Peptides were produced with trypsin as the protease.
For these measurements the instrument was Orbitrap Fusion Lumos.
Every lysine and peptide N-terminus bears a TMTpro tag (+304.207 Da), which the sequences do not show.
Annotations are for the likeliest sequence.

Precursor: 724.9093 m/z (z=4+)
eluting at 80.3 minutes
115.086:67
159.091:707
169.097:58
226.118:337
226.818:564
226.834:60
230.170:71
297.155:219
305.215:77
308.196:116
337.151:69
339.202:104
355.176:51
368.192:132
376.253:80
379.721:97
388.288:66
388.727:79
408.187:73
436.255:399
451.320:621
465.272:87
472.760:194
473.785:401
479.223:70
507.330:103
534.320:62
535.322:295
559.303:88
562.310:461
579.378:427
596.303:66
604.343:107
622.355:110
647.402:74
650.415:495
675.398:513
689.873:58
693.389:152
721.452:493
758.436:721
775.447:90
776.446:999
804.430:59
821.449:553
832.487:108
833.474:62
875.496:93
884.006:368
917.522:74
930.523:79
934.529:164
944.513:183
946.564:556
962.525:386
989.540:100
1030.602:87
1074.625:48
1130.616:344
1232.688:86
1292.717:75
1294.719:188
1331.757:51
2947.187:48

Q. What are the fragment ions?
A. y1 = 451.320 | y2 = 579.378 | y3 = 650.415 | y4 = 721.452 | y6 = 946.564 | y6(2+) = 473.785 | y7 = 1074.625 | y9 = 1232.688 | y10 = 1331.757 | y14(2+) = 884.006 | b1 = 376.253 | b3 = 562.310 | b4 = 675.398 | b5 = 776.446 | b6 = 962.525 | b8 = 1130.616 | y5-NH3 = 832.487 | y6-NH3(2+) = 465.272 | y14-NH3(2+) = 875.496 | b5-H2O = 758.436 | b6-H2O = 944.513 | a3 = 534.320 | a4 = 647.402 | a6 = 934.529 | int(PA) = 169.097 | int(QP) = 226.118 | int(AQP) = 297.155 | int(PPI) = 308.196 | int(PIQ) = 339.202 | int(WPA) = 355.176 | int(PQAA) = 368.192 | int(PPIQ) = 436.255 | int(PPIQV) = 535.322 | int(PAPPIQ) = 604.343 | int(PPIQVS) = 622.355 | Imm-W = 159.091 | tag ion = 305.215

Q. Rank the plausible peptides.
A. AGEITWPAPPIQVSAQPQAAQK
Assignment confidence: very strong, 99%

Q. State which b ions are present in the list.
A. b1, b3, b4, b5, b6 and b8.

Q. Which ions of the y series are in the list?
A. y1, y2, y3, y4, y6, y7, y9, y10 and y14.

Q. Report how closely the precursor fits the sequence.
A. Theoretical m/z 724.9099; mass error -0.8 ppm.

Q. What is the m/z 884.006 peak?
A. m/z 884.006: y14(2+), the last 14 residues (PPIQVSAQPQAAQK), charge 2+.